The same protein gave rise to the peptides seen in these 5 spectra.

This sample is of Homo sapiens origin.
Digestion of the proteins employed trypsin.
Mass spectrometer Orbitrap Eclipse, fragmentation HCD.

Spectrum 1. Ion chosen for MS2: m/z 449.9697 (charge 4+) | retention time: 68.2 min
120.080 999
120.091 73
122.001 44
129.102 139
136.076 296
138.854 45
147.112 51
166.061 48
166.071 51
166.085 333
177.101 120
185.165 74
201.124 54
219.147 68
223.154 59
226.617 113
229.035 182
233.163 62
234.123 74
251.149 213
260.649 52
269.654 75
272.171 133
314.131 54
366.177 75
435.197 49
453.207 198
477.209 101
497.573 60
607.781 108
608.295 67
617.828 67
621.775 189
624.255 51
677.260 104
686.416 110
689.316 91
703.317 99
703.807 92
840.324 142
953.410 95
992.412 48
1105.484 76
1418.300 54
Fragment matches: 166.085 = y1 +F | 251.149 = b2 +LH | 366.177 = b3 +D | 453.207 = b4 +S | 1105.484 = b10 | 621.775 = b11++ +H | 435.197 = b4-H2O | 223.154 = a2 | 201.124 = internal SI | 120.080 = imm F | 136.076 = imm Y
Candidates, best first: {"LHDSISEEGHHYLIF": 0.99}

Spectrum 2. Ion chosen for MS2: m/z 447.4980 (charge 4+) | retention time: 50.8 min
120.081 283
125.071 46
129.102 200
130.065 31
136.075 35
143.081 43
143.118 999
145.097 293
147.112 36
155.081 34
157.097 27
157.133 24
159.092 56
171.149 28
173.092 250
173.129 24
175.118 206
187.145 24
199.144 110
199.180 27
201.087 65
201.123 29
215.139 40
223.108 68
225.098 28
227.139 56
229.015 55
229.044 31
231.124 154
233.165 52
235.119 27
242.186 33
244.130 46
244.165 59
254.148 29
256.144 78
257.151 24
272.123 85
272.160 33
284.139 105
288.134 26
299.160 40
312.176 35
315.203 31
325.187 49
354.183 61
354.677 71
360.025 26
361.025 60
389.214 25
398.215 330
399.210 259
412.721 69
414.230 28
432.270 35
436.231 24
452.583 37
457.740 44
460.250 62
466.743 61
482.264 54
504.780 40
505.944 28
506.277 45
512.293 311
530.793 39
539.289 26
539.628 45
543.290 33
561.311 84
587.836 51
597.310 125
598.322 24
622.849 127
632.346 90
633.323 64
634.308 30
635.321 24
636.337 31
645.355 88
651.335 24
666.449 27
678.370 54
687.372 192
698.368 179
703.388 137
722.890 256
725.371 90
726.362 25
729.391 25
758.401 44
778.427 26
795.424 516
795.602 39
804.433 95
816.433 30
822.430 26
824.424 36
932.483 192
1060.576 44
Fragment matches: 175.118 = y1 +R | 312.176 = y2 +H | 399.210 = y3 +S | 512.293 = y4 +I | 698.368 = y5 +W | 795.424 = y6 +P | 398.215 = y6++ | 932.483 = y7 +H | 466.743 = y7++ | 1060.576 = y8 +K | 530.793 = y8++ | 622.849 = y10++ +AL | 687.372 = y11++ +E | 722.890 = y12++ +A | 482.264 = y12+++ | 758.401 = y13++ +A | 505.944 = y13+++ | 539.628 = y14+++ +T | 272.160 = b2 +(+57.02)-IT | 414.230 = b4 +AA | 389.214 = y6-H2O++ | 457.740 = y7-H2O++ | 678.370 = y11-H2O++ | 254.148 = b2-H2O | 325.187 = b3-H2O | 729.391 = b13-H2O++ | 143.118 = a1 | 244.165 = a2 | 315.203 = a3 | 143.081 = internal AA | 145.097 = internal TA-CO | 155.081 = internal TA-H2O | 173.092 = internal TA | 173.129 = internal IS-CO | 201.087 = internal AE | 201.123 = internal IS | 225.098 = internal SH | 235.119 = internal HP | 242.186 = internal LK | 244.130 = internal TAA | 256.144 = internal PW-CO | 272.123 = internal AAE | 284.139 = internal PW | 159.092 = imm W | 506.277 = y13+++ M+1
Candidates, best first: {"(+57.02)-ITAAEALKHPWISHR": 0.85}

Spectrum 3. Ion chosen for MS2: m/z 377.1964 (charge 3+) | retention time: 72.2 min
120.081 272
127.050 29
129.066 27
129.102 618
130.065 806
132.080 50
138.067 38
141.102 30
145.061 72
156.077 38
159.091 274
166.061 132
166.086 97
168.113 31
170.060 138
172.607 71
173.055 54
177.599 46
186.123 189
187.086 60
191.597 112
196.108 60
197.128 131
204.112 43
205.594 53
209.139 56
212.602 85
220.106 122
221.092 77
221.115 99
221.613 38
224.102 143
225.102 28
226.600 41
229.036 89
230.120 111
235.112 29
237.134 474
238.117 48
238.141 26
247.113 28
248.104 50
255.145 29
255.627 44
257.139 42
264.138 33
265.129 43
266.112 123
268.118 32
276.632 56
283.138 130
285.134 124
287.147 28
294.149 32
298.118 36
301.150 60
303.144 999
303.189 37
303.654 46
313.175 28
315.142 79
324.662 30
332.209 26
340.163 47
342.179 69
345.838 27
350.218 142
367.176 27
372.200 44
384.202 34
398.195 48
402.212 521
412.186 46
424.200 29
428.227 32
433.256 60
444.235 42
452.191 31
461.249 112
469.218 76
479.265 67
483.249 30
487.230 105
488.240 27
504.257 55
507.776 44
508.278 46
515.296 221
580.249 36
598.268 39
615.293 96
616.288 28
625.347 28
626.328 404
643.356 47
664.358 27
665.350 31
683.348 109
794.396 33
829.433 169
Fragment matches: 166.086 = y1 +F | 303.144 = y2 +H | 402.212 = y3 +V | 515.296 = y4 +I | 643.356 = y5 +Q | 829.433 = y6 +W | 479.265 = y7++ +K | 507.776 = y8++ +G | 173.055 = b2 +DG | 301.150 = b3 +K | 487.230 = b4 +W | 615.293 = b5 +Q | 285.134 = y2-H2O | 384.202 = y3-H2O | 626.328 = y5-NH3 | 283.138 = b3-H2O | 469.218 = b4-H2O | 235.112 = b4-H2O++ | 145.061 = a2 | 350.218 = internal IVH | 372.200 = internal GKW | 428.227 = internal WQI | 120.081 = imm F | 159.091 = imm W | 508.278 = y8++ M+1
Candidates, best first: {"DGKWQIVHF": 0.99}

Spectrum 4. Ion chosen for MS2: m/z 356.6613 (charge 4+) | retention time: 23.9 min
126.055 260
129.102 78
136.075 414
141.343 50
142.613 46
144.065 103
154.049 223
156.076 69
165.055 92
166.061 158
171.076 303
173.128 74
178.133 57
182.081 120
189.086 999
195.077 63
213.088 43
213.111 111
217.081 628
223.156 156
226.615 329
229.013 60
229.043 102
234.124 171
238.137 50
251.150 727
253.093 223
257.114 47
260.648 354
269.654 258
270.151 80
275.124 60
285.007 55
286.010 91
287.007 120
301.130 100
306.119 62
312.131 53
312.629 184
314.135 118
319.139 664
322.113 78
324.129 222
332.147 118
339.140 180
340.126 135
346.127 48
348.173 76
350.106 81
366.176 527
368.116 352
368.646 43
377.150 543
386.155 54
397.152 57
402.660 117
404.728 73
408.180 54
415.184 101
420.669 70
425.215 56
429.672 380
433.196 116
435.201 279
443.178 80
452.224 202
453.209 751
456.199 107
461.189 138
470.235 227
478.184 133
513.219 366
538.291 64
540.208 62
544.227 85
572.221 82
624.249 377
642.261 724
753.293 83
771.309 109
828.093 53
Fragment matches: 182.081 = y1 +Y | 319.139 = y2 +H | 456.199 = y3 +H | 513.219 = y4 +G | 257.114 = y4++ | 642.261 = y5 +E | 771.309 = y6 +E | 386.155 = y6++ | 429.672 = y7++ +S | 251.150 = b2 +LH | 366.176 = b3 +D | 453.209 = b4 +S | 301.130 = y2-H2O | 624.249 = y5-H2O | 312.629 = y5-H2O++ | 753.293 = y6-H2O | 377.150 = y6-H2O++ | 420.669 = y7-H2O++ | 435.201 = b4-H2O | 223.156 = a2 | 425.215 = a4 | 189.086 = internal SE-CO | 217.081 = internal SE | 253.093 = internal HD | 275.124 = internal HH | 306.119 = internal EGH-H2O | 322.113 = internal HDS-H2O | 324.129 = internal EGH | 332.147 = internal GHH | 340.126 = internal HDS | 461.189 = internal EGHH | 136.075 = imm Y
Candidates, best first: {"LHDSISEEGHHY": 0.99}

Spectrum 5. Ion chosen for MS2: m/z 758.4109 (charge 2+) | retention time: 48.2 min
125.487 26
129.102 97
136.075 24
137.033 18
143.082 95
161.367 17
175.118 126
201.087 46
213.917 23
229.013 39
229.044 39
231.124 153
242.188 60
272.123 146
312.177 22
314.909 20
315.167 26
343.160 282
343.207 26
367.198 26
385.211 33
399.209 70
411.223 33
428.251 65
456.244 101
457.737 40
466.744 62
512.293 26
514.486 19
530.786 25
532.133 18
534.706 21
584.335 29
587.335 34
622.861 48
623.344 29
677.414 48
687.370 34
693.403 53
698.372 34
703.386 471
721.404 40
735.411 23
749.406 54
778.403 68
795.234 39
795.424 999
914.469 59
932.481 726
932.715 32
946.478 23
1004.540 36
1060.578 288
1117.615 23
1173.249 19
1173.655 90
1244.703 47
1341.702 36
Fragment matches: 175.118 = y1 +R | 312.177 = y2 +H | 399.209 = y3 +S | 512.293 = y4 +I | 698.372 = y5 +W | 795.424 = y6 +P | 932.481 = y7 +H | 466.744 = y7++ | 1060.578 = y8 +K | 530.786 = y8++ | 1173.655 = y9 +L | 587.335 = y9++ | 1244.703 = y10 +A | 622.861 = y10++ | 687.370 = y11++ +E | 143.082 = b2 +AA | 272.123 = b3 +E | 343.160 = b4 +A | 456.244 = b5 +L | 584.335 = b6 +K | 721.404 = b7 +H | 1004.540 = b9 +PW | 1117.615 = b10 +I | 1341.702 = b12 +SH | 778.403 = y6-NH3 | 914.469 = y7-H2O | 457.737 = y7-H2O++ | 703.386 = b7-H2O | 315.167 = a4 | 428.251 = a5 | 693.403 = a7 | 749.406 = prec-H2O++ | 201.087 = internal AE | 242.188 = internal LK | 385.211 = internal AEAL
Candidates, best first: {"AAEALKHPWISHR": 0.99}

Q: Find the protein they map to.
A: Calcium/calmodulin-dependent protein kinase type II subunit alpha (CAMK2A, Q9UQM7).

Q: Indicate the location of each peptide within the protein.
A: LHDSISEEGHHY (75-86), LHDSISEEGHHYLIF (75-89), ITAAEALKHPWISHR (260-274), AAEALKHPWISHR (262-274), DGKWQIVHF (459-467).

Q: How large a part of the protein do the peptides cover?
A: Coverage = 39/478 residues = 8%.